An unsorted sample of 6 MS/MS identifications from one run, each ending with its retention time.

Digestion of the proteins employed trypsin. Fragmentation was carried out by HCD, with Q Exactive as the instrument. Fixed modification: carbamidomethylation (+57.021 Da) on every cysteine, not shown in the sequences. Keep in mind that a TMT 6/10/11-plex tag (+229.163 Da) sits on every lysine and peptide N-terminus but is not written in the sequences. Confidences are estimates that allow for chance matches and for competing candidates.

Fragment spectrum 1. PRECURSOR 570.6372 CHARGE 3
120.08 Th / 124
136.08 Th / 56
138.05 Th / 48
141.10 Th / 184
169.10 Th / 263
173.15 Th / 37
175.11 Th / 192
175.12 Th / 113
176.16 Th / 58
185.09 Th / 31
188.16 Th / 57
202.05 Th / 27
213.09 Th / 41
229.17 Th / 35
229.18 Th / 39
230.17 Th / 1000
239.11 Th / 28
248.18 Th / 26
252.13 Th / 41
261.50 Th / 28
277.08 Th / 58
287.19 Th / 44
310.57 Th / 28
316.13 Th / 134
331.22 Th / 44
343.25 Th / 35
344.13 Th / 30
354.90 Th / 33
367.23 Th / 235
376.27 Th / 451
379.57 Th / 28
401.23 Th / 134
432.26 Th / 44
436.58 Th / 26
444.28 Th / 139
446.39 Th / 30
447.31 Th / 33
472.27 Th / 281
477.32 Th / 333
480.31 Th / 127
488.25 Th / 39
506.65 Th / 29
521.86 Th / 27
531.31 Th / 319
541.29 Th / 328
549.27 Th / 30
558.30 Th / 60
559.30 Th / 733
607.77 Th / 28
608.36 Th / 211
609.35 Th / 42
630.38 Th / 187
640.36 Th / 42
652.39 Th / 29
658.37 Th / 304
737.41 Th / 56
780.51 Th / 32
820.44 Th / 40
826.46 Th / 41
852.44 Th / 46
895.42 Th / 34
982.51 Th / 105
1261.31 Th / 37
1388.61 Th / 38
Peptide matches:
- GNASVPAM[Oxidation]EMTK | 99%
Peak identities: int(PA-CO) = 141.10; int(PA) = 169.10; tag ion = 230.17; int(M[Oxidation]E) = 277.08; b1 = 287.19; int(PAM[Oxidation]) = 316.13; y1 = 376.27; b2 = 401.23; a3 = 444.28; b3 = 472.27; y2 = 477.32; a4 = 531.31; b4-H2O = 541.29; b4 = 559.30; y3 = 608.36; a5 = 630.38; b5-H2O = 640.36; b5 = 658.37; y4 = 737.41; y5-CH4SO = 820.44; b7 = 826.46
tR = 57.9 min

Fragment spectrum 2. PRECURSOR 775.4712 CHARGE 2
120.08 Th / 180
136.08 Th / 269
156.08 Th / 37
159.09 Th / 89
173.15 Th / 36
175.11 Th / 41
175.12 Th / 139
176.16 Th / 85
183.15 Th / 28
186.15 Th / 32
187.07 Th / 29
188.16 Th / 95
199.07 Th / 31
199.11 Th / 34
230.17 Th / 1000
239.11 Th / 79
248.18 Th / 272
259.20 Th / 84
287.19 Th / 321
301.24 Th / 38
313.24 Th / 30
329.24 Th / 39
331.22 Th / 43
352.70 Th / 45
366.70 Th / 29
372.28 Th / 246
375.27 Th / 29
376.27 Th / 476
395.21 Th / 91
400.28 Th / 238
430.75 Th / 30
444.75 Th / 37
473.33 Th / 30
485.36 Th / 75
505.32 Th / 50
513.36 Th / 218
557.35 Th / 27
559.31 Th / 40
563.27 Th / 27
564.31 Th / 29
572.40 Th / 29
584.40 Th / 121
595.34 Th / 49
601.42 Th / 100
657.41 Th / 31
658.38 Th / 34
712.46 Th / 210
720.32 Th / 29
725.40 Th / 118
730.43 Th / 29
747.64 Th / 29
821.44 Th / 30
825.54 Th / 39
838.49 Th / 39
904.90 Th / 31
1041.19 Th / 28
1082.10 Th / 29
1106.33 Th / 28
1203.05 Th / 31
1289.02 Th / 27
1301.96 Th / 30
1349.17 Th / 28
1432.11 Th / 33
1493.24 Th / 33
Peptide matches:
- GILAQLGYEK | 99%
Peak identities: Y immonium = 136.08; tag ion = 230.17; a1 = 259.20; b1 = 287.19; a2 = 372.28; y1 = 376.27; b2 = 400.28; a3 = 485.36; y2 = 505.32; b3 = 513.36; b4 = 584.40; b5 = 712.46; y4 = 725.40; b6 = 825.54; y5 = 838.49
tR = 101.5 min

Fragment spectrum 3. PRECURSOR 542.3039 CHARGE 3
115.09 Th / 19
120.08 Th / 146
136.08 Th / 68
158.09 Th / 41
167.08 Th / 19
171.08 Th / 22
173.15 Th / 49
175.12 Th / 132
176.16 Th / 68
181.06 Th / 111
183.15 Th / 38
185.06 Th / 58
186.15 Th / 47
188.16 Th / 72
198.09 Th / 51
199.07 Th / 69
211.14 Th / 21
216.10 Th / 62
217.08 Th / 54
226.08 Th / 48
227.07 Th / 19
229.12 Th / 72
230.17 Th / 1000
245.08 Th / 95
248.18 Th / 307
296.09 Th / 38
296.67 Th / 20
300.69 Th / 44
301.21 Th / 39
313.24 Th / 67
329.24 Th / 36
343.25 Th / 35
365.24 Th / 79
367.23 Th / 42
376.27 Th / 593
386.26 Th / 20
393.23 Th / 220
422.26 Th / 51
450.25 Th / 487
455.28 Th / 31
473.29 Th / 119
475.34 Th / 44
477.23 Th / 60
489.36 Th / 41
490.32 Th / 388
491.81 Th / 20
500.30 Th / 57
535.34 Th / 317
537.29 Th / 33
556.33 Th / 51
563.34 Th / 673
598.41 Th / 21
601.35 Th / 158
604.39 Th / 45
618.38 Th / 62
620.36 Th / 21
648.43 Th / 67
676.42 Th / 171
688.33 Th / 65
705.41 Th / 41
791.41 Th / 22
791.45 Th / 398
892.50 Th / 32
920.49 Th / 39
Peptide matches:
- YGLLDESQNK | 99%
Peak identities: Y immonium = 136.08; int(SQ-H2O) = 198.09; int(ES-H2O) = 199.07; int(SQ) = 216.10; int(ES) = 217.08; int(DE-H2O) = 227.07; int(LD) = 229.12; tag ion = 230.17; int(DE) = 245.08; a1 = 365.24; y1 = 376.27; b1 = 393.23; a2 = 422.26; b2 = 450.25; y2-NH3 = 473.29; y2 = 490.32; a3 = 535.34; b3 = 563.34; y3-NH3 = 601.35; y3 = 618.38; a4 = 648.43; b4 = 676.42; y4 = 705.41; b5 = 791.45; a6 = 892.50; b6 = 920.49
tR = 79.2 min

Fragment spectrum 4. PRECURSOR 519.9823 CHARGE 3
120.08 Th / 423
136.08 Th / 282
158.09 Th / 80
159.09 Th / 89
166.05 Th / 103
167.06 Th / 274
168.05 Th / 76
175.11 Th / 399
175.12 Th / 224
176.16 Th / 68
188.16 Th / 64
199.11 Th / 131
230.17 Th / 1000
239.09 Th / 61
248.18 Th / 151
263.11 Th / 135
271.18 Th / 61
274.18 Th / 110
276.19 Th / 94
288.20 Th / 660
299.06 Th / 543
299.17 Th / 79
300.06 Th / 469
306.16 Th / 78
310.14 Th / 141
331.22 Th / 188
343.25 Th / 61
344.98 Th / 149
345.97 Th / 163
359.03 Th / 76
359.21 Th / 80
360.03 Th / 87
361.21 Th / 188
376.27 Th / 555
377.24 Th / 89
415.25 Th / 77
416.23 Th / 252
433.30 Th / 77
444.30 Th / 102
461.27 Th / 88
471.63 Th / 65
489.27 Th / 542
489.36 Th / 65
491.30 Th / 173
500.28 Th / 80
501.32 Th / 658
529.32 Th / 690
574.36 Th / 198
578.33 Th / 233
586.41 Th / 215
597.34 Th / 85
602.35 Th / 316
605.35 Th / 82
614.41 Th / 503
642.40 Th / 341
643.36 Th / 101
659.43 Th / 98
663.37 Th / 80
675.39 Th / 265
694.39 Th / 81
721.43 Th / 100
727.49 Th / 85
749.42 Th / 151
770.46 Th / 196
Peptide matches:
- TIGIIHPPPDIR | 99%
Peak identities: y1-NH3 = 158.09; y1 = 175.12; tag ion = 230.17; y2-NH3 = 271.18; y2 = 288.20; y5++ = 299.17; int(PPD) = 310.14; b1 = 331.22; b2 = 444.30; y4 = 500.28; b3 = 501.32; a4 = 586.41; y5 = 597.34; b4 = 614.41; y6 = 694.39; b5 = 727.49
tR = 91.6 min

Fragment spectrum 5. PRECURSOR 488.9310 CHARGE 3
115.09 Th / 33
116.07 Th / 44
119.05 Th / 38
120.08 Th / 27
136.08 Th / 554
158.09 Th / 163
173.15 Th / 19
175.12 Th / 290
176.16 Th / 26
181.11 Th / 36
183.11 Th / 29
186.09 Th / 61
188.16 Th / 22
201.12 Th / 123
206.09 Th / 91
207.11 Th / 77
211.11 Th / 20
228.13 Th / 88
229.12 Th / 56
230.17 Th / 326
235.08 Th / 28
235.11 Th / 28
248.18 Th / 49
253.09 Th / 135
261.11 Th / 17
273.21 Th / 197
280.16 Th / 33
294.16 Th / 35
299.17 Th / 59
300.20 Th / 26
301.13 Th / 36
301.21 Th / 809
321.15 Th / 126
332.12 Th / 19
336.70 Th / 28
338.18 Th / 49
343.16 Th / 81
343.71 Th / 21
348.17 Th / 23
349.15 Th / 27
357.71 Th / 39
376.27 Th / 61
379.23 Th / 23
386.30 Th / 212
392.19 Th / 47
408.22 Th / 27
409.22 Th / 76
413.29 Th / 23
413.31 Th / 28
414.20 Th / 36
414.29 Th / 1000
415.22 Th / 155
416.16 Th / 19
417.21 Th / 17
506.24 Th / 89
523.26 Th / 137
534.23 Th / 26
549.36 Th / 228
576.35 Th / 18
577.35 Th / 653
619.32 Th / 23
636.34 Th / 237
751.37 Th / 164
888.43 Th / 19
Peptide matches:
- ALYHDLNAYR | 99%
Peak identities: Y immonium = 136.08; y1-NH3 = 158.09; y1 = 175.12; int(NA) = 186.09; int(DL-CO) = 201.12; int(AY-CO) = 207.11; int(LN) = 228.13; int(DL) = 229.12; tag ion = 230.17; int(AY) = 235.11; int(HD) = 253.09; a1 = 273.21; int(LNA) = 299.17; int(YH) = 301.13; b1 = 301.21; y2-NH3 = 321.15; y2 = 338.18; int(DLN) = 343.16; int(NAY) = 349.15; b4++ = 357.71; a2 = 386.30; y3-NH3 = 392.19; y3 = 409.22; int(DLNA) = 414.20; b2 = 414.29; b5++ = 415.22; int(YHD) = 416.16; y4-NH3 = 506.24; y4 = 523.26; a3 = 549.36; b3 = 577.35; y5-NH3 = 619.32; y5 = 636.34; y6 = 751.37; y7 = 888.43
tR = 83.6 min

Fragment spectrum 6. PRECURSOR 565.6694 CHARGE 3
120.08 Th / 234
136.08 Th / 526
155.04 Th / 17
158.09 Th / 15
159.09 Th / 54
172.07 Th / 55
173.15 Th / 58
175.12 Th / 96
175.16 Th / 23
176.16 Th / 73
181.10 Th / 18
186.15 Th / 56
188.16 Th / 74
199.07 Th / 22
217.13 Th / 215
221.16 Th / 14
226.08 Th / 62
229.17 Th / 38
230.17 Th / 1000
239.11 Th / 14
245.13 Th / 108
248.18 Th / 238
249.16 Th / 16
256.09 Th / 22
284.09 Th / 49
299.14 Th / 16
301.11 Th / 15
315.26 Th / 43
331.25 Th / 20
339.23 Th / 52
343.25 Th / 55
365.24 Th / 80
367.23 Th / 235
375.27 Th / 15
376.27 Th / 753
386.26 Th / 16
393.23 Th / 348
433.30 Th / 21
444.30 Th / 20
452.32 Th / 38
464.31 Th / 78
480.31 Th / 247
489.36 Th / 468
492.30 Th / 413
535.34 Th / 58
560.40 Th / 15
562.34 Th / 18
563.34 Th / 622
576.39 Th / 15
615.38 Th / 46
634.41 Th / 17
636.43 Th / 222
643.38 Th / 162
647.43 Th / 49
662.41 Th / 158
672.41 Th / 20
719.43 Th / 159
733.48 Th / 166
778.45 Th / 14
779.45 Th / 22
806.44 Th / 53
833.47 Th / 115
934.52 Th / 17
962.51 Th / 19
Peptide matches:
- YVAVGNEPFLK | 99%
Peak identities: F immonium = 120.08; Y immonium = 136.08; int(GN) = 172.07; int(PF-CO) = 217.13; tag ion = 230.17; int(PF) = 245.13; int(GNE) = 301.11; a1 = 365.24; y1 = 376.27; b1 = 393.23; a2 = 464.31; y2 = 489.36; b2 = 492.30; a3 = 535.34; b3 = 563.34; a4 = 634.41; y3 = 636.43; y10-NH3++ = 643.38; b4 = 662.41; b5 = 719.43; y4 = 733.48; b6 = 833.47; a7 = 934.52; b7 = 962.51
tR = 96.5 min